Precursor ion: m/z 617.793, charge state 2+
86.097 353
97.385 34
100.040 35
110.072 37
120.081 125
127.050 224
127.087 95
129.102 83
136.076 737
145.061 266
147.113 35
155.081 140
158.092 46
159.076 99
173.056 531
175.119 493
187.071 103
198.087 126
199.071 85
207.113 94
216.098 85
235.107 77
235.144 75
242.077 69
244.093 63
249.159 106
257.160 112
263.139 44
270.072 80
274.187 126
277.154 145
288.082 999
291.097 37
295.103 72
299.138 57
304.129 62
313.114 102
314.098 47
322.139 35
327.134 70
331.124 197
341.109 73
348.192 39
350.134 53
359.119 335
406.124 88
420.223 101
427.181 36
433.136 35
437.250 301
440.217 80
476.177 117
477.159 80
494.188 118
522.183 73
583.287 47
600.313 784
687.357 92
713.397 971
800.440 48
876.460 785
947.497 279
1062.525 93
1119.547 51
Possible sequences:
1) N(+0.98)GDAYLYYVR | 99%
Mods: deamidation on N1; Theoretical neutral mass: 1233.5666 Da; Share of listed intensity explained: 82%; From protein: Lipoprotein (Cthe_1098, A3DEF1); Species: Acetivibrio thermocellus; Observed mass: 1233.571 Da
What each peak is: 175.119 = y1; 274.187 = y2; 437.250 = y3; 600.313 = y4; 713.397 = y5; 876.460 = y6; 947.497 = y7; 1062.525 = y8; 1119.547 = y9; 173.056 = b2; 288.082 = b3; 359.119 = b4; 522.183 = b5; 158.092 = y1-17; 257.160 = y2-17; 420.223 = y3-17; 583.287 = y4-17; 270.072 = b3-18; 341.109 = b4-18; 145.061 = a2; 331.124 = a4; 494.188 = a5; 159.076 = internal DA-28; 187.071 = internal DA; 207.113 = internal AY-28; 235.107 = internal AY; 235.144 = internal YV-28; 244.093 = internal GDA; 249.159 = internal YL-28; 263.139 = internal YV; 277.154 = internal YL; 299.138 = internal YY-28; 327.134 = internal YY; 348.192 = internal AYL; 350.134 = internal DAY; 440.217 = internal YLY; 86.097 = Imm-L/I; 136.076 = Imm-Y

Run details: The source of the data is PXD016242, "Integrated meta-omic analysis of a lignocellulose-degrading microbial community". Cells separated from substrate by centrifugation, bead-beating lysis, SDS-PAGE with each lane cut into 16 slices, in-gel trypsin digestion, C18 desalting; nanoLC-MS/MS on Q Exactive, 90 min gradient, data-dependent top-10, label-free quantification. Conditions of this sample: organism: SEM1b microbial consortium (Ruminiclostridium thermocellum, Coprothermobacter proteolyticus, Methanothermobacter thermautotrophicus and others); material: cells from culture; medium: spruce cellulose medium; time: 23 h. The protease here was trypsin. Instrument and fragmentation method: Q Exactive, HCD.